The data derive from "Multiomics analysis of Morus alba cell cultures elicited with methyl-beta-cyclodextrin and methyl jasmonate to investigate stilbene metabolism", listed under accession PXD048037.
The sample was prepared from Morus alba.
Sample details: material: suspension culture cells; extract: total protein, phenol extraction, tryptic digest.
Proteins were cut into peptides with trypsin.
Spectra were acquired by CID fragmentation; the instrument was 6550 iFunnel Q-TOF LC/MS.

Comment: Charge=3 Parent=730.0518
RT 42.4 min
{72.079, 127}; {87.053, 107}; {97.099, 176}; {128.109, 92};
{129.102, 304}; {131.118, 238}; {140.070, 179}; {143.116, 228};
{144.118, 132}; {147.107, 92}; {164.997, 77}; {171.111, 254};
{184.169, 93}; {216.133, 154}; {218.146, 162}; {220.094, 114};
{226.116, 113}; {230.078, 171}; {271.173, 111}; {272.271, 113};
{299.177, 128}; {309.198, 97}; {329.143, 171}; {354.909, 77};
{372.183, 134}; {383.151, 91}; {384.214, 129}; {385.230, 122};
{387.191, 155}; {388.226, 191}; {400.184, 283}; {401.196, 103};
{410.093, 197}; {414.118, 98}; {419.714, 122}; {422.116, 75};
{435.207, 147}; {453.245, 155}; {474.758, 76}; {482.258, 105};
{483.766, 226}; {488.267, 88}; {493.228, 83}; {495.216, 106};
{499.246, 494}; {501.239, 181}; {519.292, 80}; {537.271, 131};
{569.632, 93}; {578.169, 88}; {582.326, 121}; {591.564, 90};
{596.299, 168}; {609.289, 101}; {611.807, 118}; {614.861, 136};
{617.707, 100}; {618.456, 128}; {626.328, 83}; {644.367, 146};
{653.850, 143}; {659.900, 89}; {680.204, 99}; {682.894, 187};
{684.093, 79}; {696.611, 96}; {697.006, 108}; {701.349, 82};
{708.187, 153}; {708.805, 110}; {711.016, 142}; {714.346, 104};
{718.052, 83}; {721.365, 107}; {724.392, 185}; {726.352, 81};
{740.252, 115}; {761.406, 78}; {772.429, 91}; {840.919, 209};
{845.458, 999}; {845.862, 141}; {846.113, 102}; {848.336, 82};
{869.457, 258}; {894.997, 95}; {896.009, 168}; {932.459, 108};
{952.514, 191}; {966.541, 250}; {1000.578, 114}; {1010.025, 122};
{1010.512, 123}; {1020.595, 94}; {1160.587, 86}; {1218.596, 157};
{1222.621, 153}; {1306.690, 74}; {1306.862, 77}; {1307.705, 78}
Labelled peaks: 644.367 = y6, 772.429 = y7 +Q, 869.457 = y8 +P, 966.541 = y9 +P, 483.766 = y9++, 519.292 = y10++ +A, 1306.690 = y13 +PTA, 653.850 = y13++, 761.406 = y15++ +SK, 845.458 = y17++ +PA, 894.997 = y18++ +V, 952.514 = y19++ +D, 171.111 = b2 +AV, 400.184 = b4 +ND, 499.246 = b5 +V, 596.299 = b6 +P, 1222.621 = b13, 129.102 = y1-H2O, 216.133 = y2-H2O, 474.758 = y9-H2O++, 383.151 = b4-NH3, 143.116 = a2, 372.183 = a4, 724.392 = prec-NH3+++, 329.143 = int. VND, 582.326 = int. PASKPT, 72.079 = imm V
First choice: AVNDVPASKPTAAPPQPVDVSK (prob. 90%)
Formula: C96H158N26O32
Monoisotopic mass: 2187.1535 Da
Cleavages seen: 12 of 21
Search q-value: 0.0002
Measured neutral mass: 2187.134 Da